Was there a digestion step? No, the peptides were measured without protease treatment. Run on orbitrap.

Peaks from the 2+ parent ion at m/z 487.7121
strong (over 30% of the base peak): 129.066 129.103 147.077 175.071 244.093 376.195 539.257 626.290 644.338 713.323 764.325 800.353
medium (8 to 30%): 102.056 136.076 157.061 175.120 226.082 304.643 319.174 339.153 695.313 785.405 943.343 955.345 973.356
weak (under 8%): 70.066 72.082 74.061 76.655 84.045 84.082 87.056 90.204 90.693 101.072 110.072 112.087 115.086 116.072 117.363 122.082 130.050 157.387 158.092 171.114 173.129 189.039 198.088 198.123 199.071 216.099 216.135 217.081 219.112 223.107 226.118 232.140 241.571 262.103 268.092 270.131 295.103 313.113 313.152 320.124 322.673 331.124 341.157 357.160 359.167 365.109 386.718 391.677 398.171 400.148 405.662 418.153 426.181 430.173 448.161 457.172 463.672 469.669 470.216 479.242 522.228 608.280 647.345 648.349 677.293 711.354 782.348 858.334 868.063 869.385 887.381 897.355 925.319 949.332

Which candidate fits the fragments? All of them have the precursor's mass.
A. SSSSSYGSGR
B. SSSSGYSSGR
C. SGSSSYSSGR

Pick A, SSSSSYGSGR. For the b and y ions, the match counts are 13 for A, 10 for B and 4 for C.

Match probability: 0.99
Ion assignments: 175.12 y(1), 232.14 y(2), 319.17 y(3), 376.20 y(4), 539.26 y(5), 270.13 y(5) 2+, 626.29 y(6), 713.32 y(7), 357.16 y(7) 2+, 800.35 y(8), 887.38 y(9), 175.07 b(2), 262.10 b(3), 158.09 y(1)-NH3, 359.17 y(4)-NH3, 522.23 y(5)-NH3, 608.28 y(6)-H2O, 304.64 y(6)-H2O 2+, 695.31 y(7)-H2O, 782.35 y(8)-H2O, 391.68 y(8)-H2O 2+, 869.39 y(9)-H2O, 157.06 b(2)-H2O, 244.09 b(3)-H2O, 331.12 b(4)-H2O, 418.15 b(5)-H2O, 147.08 a(2), 112.09 imm. R-NH3, 136.08 imm. Y